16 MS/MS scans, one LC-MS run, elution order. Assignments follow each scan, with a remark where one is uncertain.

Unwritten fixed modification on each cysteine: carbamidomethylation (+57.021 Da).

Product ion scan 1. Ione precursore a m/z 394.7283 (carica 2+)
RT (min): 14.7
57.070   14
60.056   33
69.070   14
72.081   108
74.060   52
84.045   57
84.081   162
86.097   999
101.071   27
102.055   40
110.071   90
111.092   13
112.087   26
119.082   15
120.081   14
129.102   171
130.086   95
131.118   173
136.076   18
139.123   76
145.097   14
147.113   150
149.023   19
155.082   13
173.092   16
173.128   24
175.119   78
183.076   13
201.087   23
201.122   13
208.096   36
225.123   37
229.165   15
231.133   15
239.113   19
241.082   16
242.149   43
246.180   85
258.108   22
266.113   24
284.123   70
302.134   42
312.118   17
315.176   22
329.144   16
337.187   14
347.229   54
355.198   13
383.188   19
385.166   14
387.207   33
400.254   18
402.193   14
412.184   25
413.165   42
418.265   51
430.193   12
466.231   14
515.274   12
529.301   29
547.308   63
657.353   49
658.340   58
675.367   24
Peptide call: LQEATVK
P(correct): 0.99
Next best: none
Cleavages seen: 6 of 6; Residues the ladder does not order: none
Fragment annotation:
- immonium V, 72.081
- immonium T, 74.060
- immonium E-H2O, 84.045
- immonium K-NH3, 84.081
- immonium L/I, 86.097
- immonium Q, 101.071
- immonium E, 102.055
- y1-H2O, 129.102
- y1-NH3, 130.086
- internal AT-CO, 145.097
- y1, 147.113
- internal AT-H2O, 155.082
- internal AT, 173.092
- internal EA-H2O, 183.076
- internal EA, 201.087
- y4-NH3 2+, 201.122
- b2-NH3, 225.123
- b2, 242.149
- y2, 246.180
- internal QE, 258.108
- internal EAT-H2O, 284.123
- internal EAT, 302.134
- internal QEA, 329.144
- y3, 347.229
- y4-H2O, 400.254
- y4, 418.265
- internal QEAT, 430.193
- y5-H2O, 529.301
- y5, 547.308
- y6-H2O, 657.353
- y6-NH3, 658.340
- y6, 675.367

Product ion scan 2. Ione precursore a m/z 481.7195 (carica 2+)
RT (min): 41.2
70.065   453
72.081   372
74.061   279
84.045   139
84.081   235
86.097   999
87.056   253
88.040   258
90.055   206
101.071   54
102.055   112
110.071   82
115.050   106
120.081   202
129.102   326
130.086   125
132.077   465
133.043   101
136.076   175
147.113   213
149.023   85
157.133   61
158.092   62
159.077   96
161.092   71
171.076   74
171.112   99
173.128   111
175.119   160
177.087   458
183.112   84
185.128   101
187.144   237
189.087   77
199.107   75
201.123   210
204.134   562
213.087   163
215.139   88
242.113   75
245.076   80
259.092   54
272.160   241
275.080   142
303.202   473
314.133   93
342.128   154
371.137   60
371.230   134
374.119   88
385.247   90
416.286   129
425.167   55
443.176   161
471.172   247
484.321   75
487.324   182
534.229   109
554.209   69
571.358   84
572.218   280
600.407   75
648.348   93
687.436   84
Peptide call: TPDEEITSA
P(correct): 0.99
Next best: none
Cleavages seen: 6 of 8; From protein: Sm 20.8 (Sm 20.8, P91804); Residues the ladder does not order: T1-P2, I6-T7
Fragment annotation:
- immonium P, 70.065
- a1, 74.061
- immonium E-H2O, 84.045
- immonium L/I, 86.097
- immonium D, 88.040
- y1, 90.055
- immonium E, 102.055
- y2-H2O, 159.077
- a2, 171.112
- y2, 177.087
- b2, 199.107
- b3, 314.133
- internal PDE, 342.128
- internal DEE, 374.119
- b4-H2O, 425.167
- b4, 443.176
- internal PDEE, 471.172
- b5-H2O, 554.209
- b5, 572.218
Apparently also in the isolation window: NCSLAIVGK/2 at m/z 481.26, with y1 147.113, y2 204.134, b2 275.080, y3 303.202, y4 416.286, y5 487.324, y6 600.407, y7 687.436

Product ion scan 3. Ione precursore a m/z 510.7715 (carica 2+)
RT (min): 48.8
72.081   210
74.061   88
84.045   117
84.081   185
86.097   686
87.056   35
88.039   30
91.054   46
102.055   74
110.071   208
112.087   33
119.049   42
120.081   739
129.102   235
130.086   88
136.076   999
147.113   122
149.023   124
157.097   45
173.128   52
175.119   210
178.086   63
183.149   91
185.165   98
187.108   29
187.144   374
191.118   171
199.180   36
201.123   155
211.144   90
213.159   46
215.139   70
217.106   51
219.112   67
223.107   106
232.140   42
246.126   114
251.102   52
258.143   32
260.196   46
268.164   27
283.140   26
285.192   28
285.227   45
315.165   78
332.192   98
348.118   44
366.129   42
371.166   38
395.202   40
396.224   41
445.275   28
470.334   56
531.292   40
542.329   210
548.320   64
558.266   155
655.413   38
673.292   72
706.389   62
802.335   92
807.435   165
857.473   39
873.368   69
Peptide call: YSDLPLGQK
P(correct): 0.99
Next best: none
Cleavages seen: 7 of 8; From protein: Dipeptidyl peptidase 3 (G4VG40); Residues the ladder does not order: G7-Q8
Fragment annotation:
- immonium Q-NH3, 84.045
- immonium K-NH3, 84.081
- immonium L/I, 86.097
- immonium D, 88.039
- y1-H2O, 129.102
- y1-NH3, 130.086
- immonium Y, 136.076
- y1, 147.113
- a2, 223.107
- b2, 251.102
- y2-NH3, 258.143
- internal PLG, 268.164
- y3-NH3, 315.165
- y3, 332.192
- b3-H2O, 348.118
- b3, 366.129
- internal PLGQ, 396.224
- y4, 445.275
- y5, 542.329
- y6, 655.413
- y8, 857.473

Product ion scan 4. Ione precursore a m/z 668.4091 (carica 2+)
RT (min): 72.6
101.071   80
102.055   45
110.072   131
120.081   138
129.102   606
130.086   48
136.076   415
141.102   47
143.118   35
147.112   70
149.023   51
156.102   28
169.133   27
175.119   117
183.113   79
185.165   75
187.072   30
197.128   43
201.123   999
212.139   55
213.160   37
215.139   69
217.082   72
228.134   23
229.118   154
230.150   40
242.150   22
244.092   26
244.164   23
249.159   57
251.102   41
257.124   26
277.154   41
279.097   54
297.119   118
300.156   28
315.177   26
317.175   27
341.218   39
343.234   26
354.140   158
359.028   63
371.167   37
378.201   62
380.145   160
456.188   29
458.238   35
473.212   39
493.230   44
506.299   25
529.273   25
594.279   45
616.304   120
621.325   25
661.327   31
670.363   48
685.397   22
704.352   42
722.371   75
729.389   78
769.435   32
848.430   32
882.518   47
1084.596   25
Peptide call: LVQILVHTGVTR
P(correct): 0.90
Next best: none
Cleavages seen: 6 of 11; From protein: Rab GDP dissociation inhibitor (G4VC26); Residues the ladder does not order: L1-V2, H7-T11
Fragment annotation:
- immonium Q, 101.071
- immonium H, 110.072
- y1, 175.119
- a2, 185.165
- b2, 213.160
- b3, 341.218
- y6, 670.363
- y7, 769.435
- y8, 882.518

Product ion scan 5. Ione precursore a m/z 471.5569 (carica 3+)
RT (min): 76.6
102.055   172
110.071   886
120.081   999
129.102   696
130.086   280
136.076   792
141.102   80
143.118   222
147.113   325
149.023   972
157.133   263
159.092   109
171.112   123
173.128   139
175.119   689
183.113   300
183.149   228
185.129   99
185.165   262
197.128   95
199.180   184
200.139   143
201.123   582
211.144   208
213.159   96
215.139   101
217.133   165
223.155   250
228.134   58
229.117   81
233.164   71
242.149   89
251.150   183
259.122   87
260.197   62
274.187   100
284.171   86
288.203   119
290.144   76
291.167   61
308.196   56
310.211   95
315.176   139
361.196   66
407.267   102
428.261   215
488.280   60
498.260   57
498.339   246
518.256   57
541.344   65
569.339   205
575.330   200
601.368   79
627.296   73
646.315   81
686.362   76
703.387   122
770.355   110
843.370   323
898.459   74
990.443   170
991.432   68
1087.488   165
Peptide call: EVPPFSEEHWR
P(correct): 0.99
Next best: none
Cleavages seen: 7 of 10; From protein: Cytochrome c oxidase assembly protein COX15-like protein (A0A5K4FC44); Residues the ladder does not order: E1-V2, S6-E7, E8-H9
Fragment annotation:
- a1, 102.055
- immonium H, 110.071
- immonium F, 120.081
- immonium W, 159.092
- y1, 175.119
- a2, 201.123
- b2, 229.117
- y2, 361.196
- y4, 627.296
- y6, 843.370
- y7, 990.443
- y8, 1087.488

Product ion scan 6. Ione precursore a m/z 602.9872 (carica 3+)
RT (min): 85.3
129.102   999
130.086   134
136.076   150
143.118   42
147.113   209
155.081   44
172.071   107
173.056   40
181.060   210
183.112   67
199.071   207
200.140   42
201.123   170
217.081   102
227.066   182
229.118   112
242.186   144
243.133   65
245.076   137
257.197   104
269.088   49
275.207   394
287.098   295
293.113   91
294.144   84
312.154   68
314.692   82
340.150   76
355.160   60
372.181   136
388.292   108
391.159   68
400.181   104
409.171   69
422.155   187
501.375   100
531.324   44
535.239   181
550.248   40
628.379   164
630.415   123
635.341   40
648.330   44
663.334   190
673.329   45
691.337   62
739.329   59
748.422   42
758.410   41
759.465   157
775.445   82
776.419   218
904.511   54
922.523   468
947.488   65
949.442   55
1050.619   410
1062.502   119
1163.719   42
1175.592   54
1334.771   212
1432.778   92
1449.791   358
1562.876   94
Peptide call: EDLDGNIKYEELIKK
P(correct): 0.99
Next best: none
Cleavages seen: 11 of 14; From protein: Putative myosin light chain 1 (A0A3Q0KF84); Residues the ladder does not order: E1-D2, G5-I7
Fragment annotation:
- y1-H2O, 129.102
- y1-NH3, 130.086
- immonium Y, 136.076
- y1, 147.113
- internal GN, 172.071
- internal DG, 173.056
- internal DL-CO, 201.123
- a2, 217.081
- b2-H2O, 227.066
- internal DL, 229.118
- internal IK, 242.186
- internal EL, 243.133
- b2, 245.076
- y2-H2O, 257.197
- y2, 275.207
- internal DGN, 287.098
- internal YE, 293.113
- b3-H2O, 340.150
- y3, 388.292
- internal LDGN, 400.181
- internal YEE, 422.155
- y4, 501.375
- internal YEEL, 535.239
- internal KYEE, 550.248
- y5, 630.415
- b7-H2O, 739.329
- y6, 759.465
- y7-H2O, 904.511
- y7, 922.523
- y8, 1050.619
- y11, 1334.771
- y12-NH3, 1432.778
- y12, 1449.791
- y13, 1562.876

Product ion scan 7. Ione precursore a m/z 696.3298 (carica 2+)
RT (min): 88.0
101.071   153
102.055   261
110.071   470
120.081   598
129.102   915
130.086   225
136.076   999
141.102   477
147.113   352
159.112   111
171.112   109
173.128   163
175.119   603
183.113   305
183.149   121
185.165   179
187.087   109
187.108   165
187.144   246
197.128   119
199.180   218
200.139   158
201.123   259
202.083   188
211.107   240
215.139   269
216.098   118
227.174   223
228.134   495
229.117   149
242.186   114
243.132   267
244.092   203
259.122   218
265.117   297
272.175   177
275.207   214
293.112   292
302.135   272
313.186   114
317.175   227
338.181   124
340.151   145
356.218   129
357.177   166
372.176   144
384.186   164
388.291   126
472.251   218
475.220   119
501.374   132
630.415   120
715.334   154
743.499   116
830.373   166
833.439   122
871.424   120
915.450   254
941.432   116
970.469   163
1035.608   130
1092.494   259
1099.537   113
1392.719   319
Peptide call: YEEVELYYQR
P(correct): 0.90
Next best: none
Cleavages seen: 3 of 9; Residues the ladder does not order: Y1-E2, E3-V4, E5-Q9
Fragment annotation:
- immonium Q, 101.071
- immonium E, 102.055
- immonium Y, 136.076
- y1, 175.119
- a2, 265.117
- b2, 293.112
- y6, 871.424
- y8, 1099.537
Apparently also in the isolation window: LNEYEIELLKK/2 at m/z 696.39, with y1 147.113, b2 228.134, y2 275.207, b3 357.177, y3 388.291, y4 501.374, y5 630.415, y6 743.499, y8 1035.608

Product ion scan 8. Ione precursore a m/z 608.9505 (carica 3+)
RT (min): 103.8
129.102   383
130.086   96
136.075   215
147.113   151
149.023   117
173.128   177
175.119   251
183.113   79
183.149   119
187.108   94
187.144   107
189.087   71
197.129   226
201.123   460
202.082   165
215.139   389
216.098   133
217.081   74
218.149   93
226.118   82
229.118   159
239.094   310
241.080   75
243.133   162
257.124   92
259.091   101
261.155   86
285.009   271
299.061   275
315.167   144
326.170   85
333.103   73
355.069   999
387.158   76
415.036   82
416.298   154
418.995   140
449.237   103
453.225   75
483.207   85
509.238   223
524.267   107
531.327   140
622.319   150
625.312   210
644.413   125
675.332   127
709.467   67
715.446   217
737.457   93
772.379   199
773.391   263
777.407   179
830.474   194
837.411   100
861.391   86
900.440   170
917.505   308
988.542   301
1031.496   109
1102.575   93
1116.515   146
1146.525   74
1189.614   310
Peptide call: QLEEMEEVSQITM(+15.99)NK
P(correct): 0.90
Next best: none
Cleavages seen: 5 of 14; Residues the ladder does not order: Q1-V8, S9-Q10, T12-M13
Fragment annotation:
- y1-H2O, 129.102
- y1-NH3, 130.086
- y1, 147.113
- y2, 261.155
- b4-NH3, 483.207
- y4, 509.238
- y5, 622.319
- y7, 837.411

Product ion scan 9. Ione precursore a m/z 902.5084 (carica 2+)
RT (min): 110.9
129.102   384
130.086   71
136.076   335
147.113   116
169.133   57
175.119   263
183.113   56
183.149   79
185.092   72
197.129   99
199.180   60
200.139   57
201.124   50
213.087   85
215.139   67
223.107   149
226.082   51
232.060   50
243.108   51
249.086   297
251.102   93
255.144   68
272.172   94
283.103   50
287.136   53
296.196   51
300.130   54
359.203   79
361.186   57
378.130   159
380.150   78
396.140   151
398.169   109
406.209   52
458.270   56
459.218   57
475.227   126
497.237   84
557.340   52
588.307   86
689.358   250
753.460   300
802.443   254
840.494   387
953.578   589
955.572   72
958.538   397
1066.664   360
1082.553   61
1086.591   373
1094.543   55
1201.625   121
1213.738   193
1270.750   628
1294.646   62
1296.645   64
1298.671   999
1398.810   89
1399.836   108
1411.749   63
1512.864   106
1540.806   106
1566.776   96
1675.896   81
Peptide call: KYNQGFILSPVVVSPR
P(correct): 0.99
Next best: none
Cleavages seen: 14 of 15; From protein: Inosine-5'-monophosphate dehydrogenase (G4V9I5); Residues the ladder does not order: P10-V11
Fragment annotation:
- immonium Y, 136.076
- y1, 175.119
- y2-NH3, 255.144
- y2, 272.172
- internal PVV, 296.196
- internal NQG, 300.130
- y3, 359.203
- b3, 406.209
- y4, 458.270
- y5, 557.340
- y7, 753.460
- y8, 840.494
- y9, 953.578
- y10, 1066.664
- y11, 1213.738
- y12, 1270.750
- y13, 1398.810
- y14, 1512.864
- y15, 1675.896

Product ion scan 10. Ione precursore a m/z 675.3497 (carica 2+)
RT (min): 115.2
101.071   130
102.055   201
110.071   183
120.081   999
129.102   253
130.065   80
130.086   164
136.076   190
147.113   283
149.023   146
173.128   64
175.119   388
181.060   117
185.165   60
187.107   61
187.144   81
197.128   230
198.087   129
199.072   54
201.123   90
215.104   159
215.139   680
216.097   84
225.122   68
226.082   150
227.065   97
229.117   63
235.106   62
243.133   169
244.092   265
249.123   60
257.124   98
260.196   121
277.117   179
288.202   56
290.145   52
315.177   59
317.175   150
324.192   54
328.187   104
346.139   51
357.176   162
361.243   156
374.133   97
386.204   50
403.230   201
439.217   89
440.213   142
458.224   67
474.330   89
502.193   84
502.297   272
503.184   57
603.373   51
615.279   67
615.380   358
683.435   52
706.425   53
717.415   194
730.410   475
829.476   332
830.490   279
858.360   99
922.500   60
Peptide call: QDFEINELTIK
P(correct): 0.99
Next best: none
Cleavages seen: 8 of 10; Residues the ladder does not order: Q1-D2, F3-E4
Fragment annotation:
- a1, 101.071
- immonium E, 102.055
- immonium F, 120.081
- y1-H2O, 129.102
- y1-NH3, 130.086
- y1, 147.113
- a2, 216.097
- b2-H2O, 226.082
- b2-NH3, 227.065
- b2, 244.092
- y2, 260.196
- internal EIN, 357.176
- y3, 361.243
- b3-NH3, 374.133
- internal NELT, 458.224
- y4, 474.330
- b4-H2O, 502.193
- b4-NH3, 503.184
- y5, 603.373
- b5-H2O, 615.279
- y6, 717.415
- y7, 830.490
- b7-H2O, 858.360

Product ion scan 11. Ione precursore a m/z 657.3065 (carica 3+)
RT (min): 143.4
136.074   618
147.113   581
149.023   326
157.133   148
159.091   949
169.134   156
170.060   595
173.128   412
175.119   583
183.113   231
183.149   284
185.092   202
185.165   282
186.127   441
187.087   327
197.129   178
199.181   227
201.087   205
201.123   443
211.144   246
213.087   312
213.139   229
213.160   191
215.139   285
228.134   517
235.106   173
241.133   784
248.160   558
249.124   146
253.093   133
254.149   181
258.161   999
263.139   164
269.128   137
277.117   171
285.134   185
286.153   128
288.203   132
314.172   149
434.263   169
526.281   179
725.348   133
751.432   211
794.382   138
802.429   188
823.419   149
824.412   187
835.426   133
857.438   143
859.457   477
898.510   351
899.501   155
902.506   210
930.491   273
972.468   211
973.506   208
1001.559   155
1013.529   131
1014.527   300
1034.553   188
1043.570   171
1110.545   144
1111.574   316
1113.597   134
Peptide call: WVAGEGNFHDFFESVTK
P(correct): 0.90
Next best: none
Cleavages seen: 6 of 16; From protein: Family S28 unassigned peptidase (S28 family) (G4VRT6); Residues the ladder does not order: W1-V2, A3-H9, F11-E13, S14-V15
Fragment annotation:
- y1, 147.113
- immonium W, 159.091
- internal VAG, 228.134
- y2, 248.160
- a2, 258.161
- b2, 286.153
- y4, 434.263
- y7, 857.438
- y8, 972.468

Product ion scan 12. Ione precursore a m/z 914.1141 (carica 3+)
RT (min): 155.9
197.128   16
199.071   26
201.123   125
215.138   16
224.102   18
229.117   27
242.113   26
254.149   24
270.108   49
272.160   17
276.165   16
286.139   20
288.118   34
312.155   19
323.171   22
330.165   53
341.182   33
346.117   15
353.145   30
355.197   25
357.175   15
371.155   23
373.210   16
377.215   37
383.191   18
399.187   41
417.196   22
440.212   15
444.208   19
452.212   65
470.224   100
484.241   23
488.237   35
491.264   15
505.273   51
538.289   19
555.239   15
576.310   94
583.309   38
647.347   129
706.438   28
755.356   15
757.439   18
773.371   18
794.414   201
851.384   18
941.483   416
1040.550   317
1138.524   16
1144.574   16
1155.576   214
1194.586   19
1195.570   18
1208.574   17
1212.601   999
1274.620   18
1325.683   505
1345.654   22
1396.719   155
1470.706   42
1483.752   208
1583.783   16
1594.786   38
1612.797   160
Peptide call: ISAANELCNALIGQGHSEAAEIASWK
P(correct): 0.60
Next best: none
Fragment annotation:
- b2, 201.123
- b3-H2O, 254.149
- b3, 272.160
- b5-NH3, 440.212
- y4, 491.264
- y18 2+, 941.483
- b24-H2O 2+, 1195.570
- y14, 1470.706
- y15, 1583.783

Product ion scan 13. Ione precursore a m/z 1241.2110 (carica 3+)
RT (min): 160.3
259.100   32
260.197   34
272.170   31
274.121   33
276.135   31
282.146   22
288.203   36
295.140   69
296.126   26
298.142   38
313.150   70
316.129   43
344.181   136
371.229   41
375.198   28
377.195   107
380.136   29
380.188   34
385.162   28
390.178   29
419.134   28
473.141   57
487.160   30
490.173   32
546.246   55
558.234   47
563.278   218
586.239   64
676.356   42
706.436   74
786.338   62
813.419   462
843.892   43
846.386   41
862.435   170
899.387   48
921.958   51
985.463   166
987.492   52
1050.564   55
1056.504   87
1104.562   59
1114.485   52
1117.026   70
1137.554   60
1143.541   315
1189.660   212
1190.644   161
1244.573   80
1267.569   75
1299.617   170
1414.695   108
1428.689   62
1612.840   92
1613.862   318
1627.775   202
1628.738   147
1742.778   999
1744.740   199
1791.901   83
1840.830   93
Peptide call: ICGSNAEVM(+15.99)PSQWEFQVGPCEGVSAGDHLWMAR
P(correct): 0.90
Next best: none
Cleavages seen: 11 of 32; From protein: Glutamine synthetase (G4V9E4); Residues the ladder does not order: I1-C2, G3-V17, G18-C20, G22-V23, G26-D27, M31-R33
Fragment annotation:
- b2, 274.121
- internal FQ, 276.135
- y4 2+, 282.146
- internal PSQ-H2O, 295.140
- internal PSQ, 313.150
- internal WE, 316.129
- y3, 377.195
- internal CGSN, 419.134
- y4-NH3, 546.246
- y4, 563.278
- b6-NH3, 586.239
- y5, 676.356
- y14-NH3 2+, 786.338
- y6, 813.419
- y8, 985.463
- y9, 1056.504
- y20-H2O 2+, 1114.485
- y10, 1143.541
- y12, 1299.617
- y13, 1428.689
- y16, 1742.778

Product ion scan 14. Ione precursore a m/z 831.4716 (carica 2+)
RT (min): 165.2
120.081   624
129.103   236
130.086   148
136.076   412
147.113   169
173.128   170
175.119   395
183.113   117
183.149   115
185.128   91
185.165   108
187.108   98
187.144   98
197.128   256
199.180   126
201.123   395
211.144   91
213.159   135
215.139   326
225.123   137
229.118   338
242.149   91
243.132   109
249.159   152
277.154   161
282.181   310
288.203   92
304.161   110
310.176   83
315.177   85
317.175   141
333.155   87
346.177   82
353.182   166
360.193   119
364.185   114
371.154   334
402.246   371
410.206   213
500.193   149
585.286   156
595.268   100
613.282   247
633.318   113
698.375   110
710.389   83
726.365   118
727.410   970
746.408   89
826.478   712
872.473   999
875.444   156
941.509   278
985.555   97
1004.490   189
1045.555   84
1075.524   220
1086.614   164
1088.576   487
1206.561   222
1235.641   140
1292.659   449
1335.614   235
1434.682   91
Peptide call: VSLYLTIPTGDELLK
P(correct): 0.90
Next best: none
Cleavages seen: 5 of 14; Residues the ladder does not order: V1-S2, L3-L5, P8-L14
Fragment annotation:
- y1-H2O, 129.103
- y1-NH3, 130.086
- immonium Y, 136.076
- y1, 147.113
- b2, 187.108
- b3-H2O, 282.181
- y8, 872.473
- y9, 985.555
- y10, 1086.614
Apparently also in the isolation window: EIQGFFDVPIDNLR/2 at m/z 831.93, with y1 175.119, b2 243.132, y2 288.203, y3 402.246, y6 727.410, y7 826.478, y8 941.509, y9 1088.576, y10 1235.641, y11 1292.659

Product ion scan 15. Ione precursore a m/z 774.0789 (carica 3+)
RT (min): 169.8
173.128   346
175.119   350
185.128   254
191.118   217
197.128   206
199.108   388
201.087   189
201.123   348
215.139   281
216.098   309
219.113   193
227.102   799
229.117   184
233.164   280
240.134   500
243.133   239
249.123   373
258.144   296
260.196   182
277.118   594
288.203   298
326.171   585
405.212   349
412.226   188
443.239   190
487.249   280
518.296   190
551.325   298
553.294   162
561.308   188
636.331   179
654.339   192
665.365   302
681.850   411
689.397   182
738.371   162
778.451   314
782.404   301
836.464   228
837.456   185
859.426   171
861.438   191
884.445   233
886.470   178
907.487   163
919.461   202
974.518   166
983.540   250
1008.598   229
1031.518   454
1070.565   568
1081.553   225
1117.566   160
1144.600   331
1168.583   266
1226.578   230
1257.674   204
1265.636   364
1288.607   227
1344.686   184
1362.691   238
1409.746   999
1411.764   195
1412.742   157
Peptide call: EKPEVLNTPELSFFKDWLK
P(correct): 0.90
Next best: none
Cleavages seen: 8 of 18; From protein: Putative heat shock protein 70 (Hsp70)-interacting protein (G4VJJ1); Residues the ladder does not order: E1-K2, P3-T8, P9-L11, D16-W17, L18-K19
Fragment annotation:
- b2-H2O, 240.134
- b2, 258.144
- y2, 260.196
- y4, 561.308
- y5, 689.397
- y6, 836.464
- y16-H2O 2+, 974.518
- y7, 983.540
- y8, 1070.565
- y11, 1409.746

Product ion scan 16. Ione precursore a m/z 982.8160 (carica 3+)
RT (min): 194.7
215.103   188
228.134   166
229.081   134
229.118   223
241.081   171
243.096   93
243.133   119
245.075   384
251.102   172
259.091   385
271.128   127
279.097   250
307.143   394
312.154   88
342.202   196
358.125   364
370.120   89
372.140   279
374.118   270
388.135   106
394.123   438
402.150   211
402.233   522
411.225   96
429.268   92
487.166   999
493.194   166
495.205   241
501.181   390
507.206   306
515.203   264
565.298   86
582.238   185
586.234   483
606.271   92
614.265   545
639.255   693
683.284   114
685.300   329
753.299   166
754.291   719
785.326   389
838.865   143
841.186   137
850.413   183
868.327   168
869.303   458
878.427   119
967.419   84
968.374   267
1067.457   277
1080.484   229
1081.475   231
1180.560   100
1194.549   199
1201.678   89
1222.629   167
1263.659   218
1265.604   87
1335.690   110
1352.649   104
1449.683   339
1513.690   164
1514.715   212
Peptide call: VDYDLIDISLASKPEWFLEM(+15.99)YPTGK
P(correct): 0.90
Next best: none
Cleavages seen: 6 of 24; Residues the ladder does not order: V1-D2, Y3-D4, I6-K13, P14-M20, P22-K25
Fragment annotation:
- b2, 215.103
- y4, 402.233
- b4, 493.194
- y5, 565.298
- b5, 606.271
- y11-CH4SO, 1352.649
- y12, 1513.690

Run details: The sample was taken from Schistosoma mansoni. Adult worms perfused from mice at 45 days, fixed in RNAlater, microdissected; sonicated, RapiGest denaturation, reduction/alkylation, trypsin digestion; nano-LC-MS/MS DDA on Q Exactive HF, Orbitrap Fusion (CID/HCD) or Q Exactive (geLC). The sample: material: male posterior third (back end); time: adult, 45 days after mouse infection; sex: male. Protease used: trypsin.